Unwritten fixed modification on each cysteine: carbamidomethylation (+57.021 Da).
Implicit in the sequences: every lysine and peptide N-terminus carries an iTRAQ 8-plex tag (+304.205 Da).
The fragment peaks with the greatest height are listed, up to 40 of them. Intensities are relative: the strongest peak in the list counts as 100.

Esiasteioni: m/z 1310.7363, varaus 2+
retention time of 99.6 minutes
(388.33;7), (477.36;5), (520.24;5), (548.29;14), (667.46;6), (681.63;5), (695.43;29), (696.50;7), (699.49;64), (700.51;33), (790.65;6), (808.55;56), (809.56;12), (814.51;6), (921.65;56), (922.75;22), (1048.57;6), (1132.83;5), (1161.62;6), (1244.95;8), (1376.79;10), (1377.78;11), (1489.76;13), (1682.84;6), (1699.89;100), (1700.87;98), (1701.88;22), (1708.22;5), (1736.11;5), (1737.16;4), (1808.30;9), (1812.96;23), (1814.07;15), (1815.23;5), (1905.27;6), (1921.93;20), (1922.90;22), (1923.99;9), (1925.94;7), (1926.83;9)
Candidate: TAAFLLPILSQIYADGPGEALR, high, 99%
PTMs: only the fixed ones
Calculated monoisotopic mass: 2619.4579 Da
Matched intensity: 90%
Backbone bonds with an ion: 12 of 21
Neutral mass: 2619.458 Da
Stretches of unproven order: T1-A2, P7-I8, S10-Q11, G16-R22
Ion assignments: b2 477.36 | a3 520.24 | b3 548.29 | a4 667.46 | b4 695.43 | b4+i 696.50 | y7 699.49 | y7+i 700.51 | b5-18 790.65 | b5 808.55 | b5+i 809.56 | y8 814.51 | b6 921.65 | b6+i 922.75 | y10 1048.57 | y11 1161.62 | b9 1244.95 | y13 1376.79 | y14 1489.76 | y16-17 1682.84 | y16 1699.89 | y16+i 1700.87 | a13 1708.22 | b13 1736.11 | b13+i 1737.16 | y17 1812.96 | y17+i 1814.07 | b15-17 1905.27 | b15 1921.93 | b15+i 1922.90 | y18 1925.94 | y18+i 1926.83

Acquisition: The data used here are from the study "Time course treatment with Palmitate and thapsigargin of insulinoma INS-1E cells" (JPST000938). Sample: Rattus rattus. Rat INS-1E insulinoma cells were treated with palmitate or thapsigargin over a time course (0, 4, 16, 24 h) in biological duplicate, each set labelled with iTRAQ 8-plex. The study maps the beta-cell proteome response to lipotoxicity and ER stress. Sample conditions: material: INS-1E insulinoma cells; strain: INS-1E. Digestion: trypsin. Spectra were acquired by CID fragmentation; the instrument was LTQ Orbitrap Velos. Low-resolution MS/MS; allow 0.5 m/z on fragment masses.